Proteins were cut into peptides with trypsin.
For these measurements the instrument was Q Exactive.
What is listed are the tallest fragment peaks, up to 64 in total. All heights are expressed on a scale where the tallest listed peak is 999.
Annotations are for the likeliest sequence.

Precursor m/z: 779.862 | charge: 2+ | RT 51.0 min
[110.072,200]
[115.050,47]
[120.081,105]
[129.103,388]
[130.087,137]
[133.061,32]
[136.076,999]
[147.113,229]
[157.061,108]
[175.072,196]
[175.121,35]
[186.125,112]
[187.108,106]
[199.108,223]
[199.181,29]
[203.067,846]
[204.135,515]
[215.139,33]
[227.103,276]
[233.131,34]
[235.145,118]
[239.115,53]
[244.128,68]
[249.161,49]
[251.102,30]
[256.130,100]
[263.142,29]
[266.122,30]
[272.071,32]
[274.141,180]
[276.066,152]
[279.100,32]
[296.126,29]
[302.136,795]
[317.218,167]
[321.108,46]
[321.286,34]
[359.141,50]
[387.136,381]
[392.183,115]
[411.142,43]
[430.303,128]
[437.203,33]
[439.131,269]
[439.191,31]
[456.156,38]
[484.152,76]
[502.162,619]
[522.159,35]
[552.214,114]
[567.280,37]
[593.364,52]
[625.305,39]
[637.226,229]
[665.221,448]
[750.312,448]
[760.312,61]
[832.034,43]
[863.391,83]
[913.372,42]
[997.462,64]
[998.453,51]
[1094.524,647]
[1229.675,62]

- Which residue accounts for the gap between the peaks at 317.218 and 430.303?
  Observed difference: 113.085. Matching residue: leucine or isoleucine (L/I). Residue mass: 113.084.

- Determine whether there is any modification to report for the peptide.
  Yes, as follows: carbamidomethylation on C7.

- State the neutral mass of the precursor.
  1557.709 Da. Working: subtract the proton mass 1.00728 from the m/z, then multiply by 2.

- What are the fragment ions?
  y1 +K 147.113
y2 +G 204.135
y3 +I 317.218
y4 +L 430.303
y5 +Y 593.364
y8 +EC[Carbamidomethyl]D 997.462
y9 +P 1094.524
b2 +SD 203.067
b3 +V 302.136
y1-H2O 129.103
y1-NH3 130.087
y2-H2O 186.125
y2-NH3 187.108
a2 175.072
a3 274.141
internal-PE-CO 199.108
internal-PE 227.103
internal-VY-CO 235.145
internal-DY-CO 251.102
internal-VY 263.142
internal-C[Carbamidomethyl]D 276.066
internal-DY 279.100
internal-PEC[Carbamidomethyl] 387.136
internal-DYL 392.183
internal-C[Carbamidomethyl]DY 439.131
internal-PEC[Carbamidomethyl]D 502.162
internal-C[Carbamidomethyl]DYL 552.214
internal-PEC[Carbamidomethyl]DY 665.221
imm. Y 136.076

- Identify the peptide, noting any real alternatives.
  SDVYPEC[Carbamidomethyl]DYLIGK
How sure: 99%
Competing matches: n/a

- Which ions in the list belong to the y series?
  y1, y2, y3, y4, y5, y8 and y9.

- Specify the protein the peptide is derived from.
  Outer membrane lipoprotein BamD-like domain-containing protein (HMPREF9195_01502, A0AA87TG43, Treponema medium), residues 132 to 144.

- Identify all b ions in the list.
  b2 and b3.